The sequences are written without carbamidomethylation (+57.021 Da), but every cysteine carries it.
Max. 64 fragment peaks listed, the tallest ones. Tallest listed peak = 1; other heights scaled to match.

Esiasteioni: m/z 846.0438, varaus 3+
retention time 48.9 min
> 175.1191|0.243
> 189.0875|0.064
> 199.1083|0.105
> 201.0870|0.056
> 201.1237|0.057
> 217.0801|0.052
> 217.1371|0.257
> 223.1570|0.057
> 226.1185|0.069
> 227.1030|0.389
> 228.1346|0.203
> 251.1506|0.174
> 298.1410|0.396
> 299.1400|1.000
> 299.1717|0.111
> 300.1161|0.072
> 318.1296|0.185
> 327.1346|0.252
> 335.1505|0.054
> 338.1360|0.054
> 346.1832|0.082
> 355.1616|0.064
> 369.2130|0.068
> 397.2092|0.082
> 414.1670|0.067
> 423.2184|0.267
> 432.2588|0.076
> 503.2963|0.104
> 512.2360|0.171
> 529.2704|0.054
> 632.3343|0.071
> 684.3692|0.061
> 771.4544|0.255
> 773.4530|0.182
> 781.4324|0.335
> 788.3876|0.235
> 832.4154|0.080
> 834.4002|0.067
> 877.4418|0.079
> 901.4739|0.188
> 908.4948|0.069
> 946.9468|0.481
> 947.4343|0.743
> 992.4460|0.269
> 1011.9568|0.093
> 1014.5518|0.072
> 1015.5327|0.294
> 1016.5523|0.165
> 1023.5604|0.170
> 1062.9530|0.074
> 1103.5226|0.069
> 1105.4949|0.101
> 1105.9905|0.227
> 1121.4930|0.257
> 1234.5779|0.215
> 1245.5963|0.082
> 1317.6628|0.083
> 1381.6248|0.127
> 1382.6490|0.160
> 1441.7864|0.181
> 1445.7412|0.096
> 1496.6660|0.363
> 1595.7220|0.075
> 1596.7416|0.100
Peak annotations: y3+ +REK (432.2588), y4+ +A (503.2963), y5+ +E (632.3343), y7+ +AE (832.4154), y8+ +C (992.4460), y9+ +E (1121.4930), y10+ +L (1234.5779), y11+ +F (1381.6248), y12+ +D (1496.6660), y13+ +V (1595.7220), y16++ +PEA (946.9468), y19++ +STE (1105.4949), b2+ +YY (327.1346), b3+ +S (414.1670), a2+ (299.1400), int. PEA (298.1410), int. STE (318.1296), int. PEAV (397.2092), int. PEAVD (512.2360), y19++ 13C (1105.9905)
Top candidate: YYSTEPEAVDFLECAEEAREK
How sure: almost certain, 99%
Modified residues: only the fixed ones | Formula: C110H162N26O41S | Matched intensity: 42% | From protein: Plasminogen activator inhibitor 2, macrophage (Serpinb2, P12388) | Protein positions: 148-168 | Organism: Mus musculus | Observed mass: 2535.110 Da

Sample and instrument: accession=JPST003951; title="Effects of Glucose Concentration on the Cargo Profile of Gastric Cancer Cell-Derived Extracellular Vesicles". Taxon: Mus musculus. Sample conditions: strain: GAN-KP gastric cancer cells; material: extracellular vesicles from conditioned medium. The peptides come from proteins digested with trypsin. Spectrometer: Q Exactive.